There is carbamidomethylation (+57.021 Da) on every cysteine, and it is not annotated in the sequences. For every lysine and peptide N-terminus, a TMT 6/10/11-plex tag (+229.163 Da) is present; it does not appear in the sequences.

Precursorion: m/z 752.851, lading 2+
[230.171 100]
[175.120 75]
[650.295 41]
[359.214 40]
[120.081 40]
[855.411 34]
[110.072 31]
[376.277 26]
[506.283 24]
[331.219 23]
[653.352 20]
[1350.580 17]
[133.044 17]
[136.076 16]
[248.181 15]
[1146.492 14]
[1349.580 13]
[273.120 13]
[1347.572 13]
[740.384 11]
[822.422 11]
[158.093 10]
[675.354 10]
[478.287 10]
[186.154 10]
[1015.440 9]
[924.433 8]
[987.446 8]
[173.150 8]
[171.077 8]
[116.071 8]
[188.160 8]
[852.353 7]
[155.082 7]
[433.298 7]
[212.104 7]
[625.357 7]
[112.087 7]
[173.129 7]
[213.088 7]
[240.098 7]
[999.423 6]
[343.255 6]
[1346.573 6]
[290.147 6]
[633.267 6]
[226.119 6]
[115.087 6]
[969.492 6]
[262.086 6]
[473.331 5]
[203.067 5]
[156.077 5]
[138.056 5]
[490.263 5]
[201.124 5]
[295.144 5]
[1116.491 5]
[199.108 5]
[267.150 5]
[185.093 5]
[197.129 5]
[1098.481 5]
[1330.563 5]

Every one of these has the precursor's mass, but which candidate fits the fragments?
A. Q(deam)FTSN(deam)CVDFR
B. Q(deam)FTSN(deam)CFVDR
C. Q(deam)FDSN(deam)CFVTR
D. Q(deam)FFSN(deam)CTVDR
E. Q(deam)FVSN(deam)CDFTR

D, Q(deam)FFSN(deam)CTVDR. Counting the matched b and y ions gives 6 for A, 8 for B, 6 for C, 14 for D and 6 for E.

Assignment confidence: 99%
Identified fragments: 112.087 [imm. R-17], 120.081 [imm. F], 133.044 [imm. C(cam)], 158.093 [y(1)-17], 173.129 [int. TV-28], 175.120 [y(1)], 201.124 [int. TV], 203.067 [int. SN(deam)], 230.171 [tag ion], 262.086 [int. CT], 267.150 [int. FF-28], 273.120 [y(2)-17], 290.147 [y(2)], 295.144 [int. FF], 331.219 [a(1)], 359.214 [b(1)], 478.287 [a(2)], 490.263 [y(4)], 506.283 [b(2)], 625.357 [a(3)], 633.267 [y(5)-17], 650.295 [y(5)], 653.352 [b(3)], 740.384 [b(4)], 852.353 [y(7)], 855.411 [b(5)], 987.446 [a(6)], 999.423 [y(8)], 1015.440 [b(6)], 1098.481 [b(7)-18], 1116.491 [b(7)], 1146.492 [y(9)]